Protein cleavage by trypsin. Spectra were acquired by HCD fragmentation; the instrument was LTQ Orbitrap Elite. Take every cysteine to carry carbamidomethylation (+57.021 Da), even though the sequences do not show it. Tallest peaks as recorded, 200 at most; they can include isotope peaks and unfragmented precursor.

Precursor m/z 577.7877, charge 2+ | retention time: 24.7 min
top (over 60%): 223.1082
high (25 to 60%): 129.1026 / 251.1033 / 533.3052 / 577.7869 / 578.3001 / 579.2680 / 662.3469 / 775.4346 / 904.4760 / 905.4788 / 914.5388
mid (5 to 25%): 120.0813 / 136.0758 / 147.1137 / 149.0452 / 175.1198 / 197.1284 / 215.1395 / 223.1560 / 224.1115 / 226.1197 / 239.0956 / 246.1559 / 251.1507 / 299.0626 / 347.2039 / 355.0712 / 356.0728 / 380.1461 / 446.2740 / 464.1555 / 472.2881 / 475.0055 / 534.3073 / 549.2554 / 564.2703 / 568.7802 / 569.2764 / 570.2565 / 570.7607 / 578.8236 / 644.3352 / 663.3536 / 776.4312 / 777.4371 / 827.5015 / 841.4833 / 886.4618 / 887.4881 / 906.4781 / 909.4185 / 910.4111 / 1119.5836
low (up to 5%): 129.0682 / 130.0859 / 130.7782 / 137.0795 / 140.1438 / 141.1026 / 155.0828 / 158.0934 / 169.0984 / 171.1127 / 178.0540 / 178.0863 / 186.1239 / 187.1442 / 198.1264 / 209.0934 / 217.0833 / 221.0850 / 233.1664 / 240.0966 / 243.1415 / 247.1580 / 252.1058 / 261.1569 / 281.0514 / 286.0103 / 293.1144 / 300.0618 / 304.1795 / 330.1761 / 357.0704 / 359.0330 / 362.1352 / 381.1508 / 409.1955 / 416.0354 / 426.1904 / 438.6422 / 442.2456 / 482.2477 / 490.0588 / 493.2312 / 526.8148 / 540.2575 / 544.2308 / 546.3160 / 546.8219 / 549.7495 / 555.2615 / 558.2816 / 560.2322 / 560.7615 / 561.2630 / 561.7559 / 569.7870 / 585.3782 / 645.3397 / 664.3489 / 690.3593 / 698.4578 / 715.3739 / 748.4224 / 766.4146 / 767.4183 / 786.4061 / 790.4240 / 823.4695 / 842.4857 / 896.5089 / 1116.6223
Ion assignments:
m/z 175.1198: y1
m/z 246.1559: y2
m/z 347.2039: y3
m/z 446.2740: y4
m/z 533.3052: y5
m/z 662.3469: y6
m/z 775.4346: y7
m/z 904.4760: y8
m/z 251.1033: b2
m/z 380.1461: b3
m/z 493.2312: b4
m/z 909.4185: b8
m/z 158.0934: y1-NH3
m/z 330.1761: y3-NH3
m/z 644.3352: y6-H2O
m/z 886.4618: y8-H2O
m/z 362.1352: b3-H2O
m/z 223.1082: a2
m/z 568.7802: precursor-H2O++
m/z 569.2764: precursor-NH3++
m/z 577.7869: precursor++
m/z 217.0833: ES internal
m/z 293.1144: YE internal
m/z 136.0758: imm Y
m/z 137.0795: imm Y 13C
m/z 224.1115: a2 13C
m/z 247.1580: y2 13C
m/z 252.1058: b2 13C
m/z 381.1508: b3 13C
m/z 534.3073: y5 13C
m/z 645.3397: y6-H2O 13C
m/z 663.3536: y6 13C
m/z 776.4312: y7 13C
m/z 777.4371: y7 13C2
m/z 905.4788: y8 13C
m/z 906.4781: y8 13C2
Putative IDs:
1. SYEIESVTAR 0.99
Formula: C49H79N13O19 | Error: -0.6 ppm | Cleavages seen: 8 of 9 | Stretches of unproven order: S1-Y2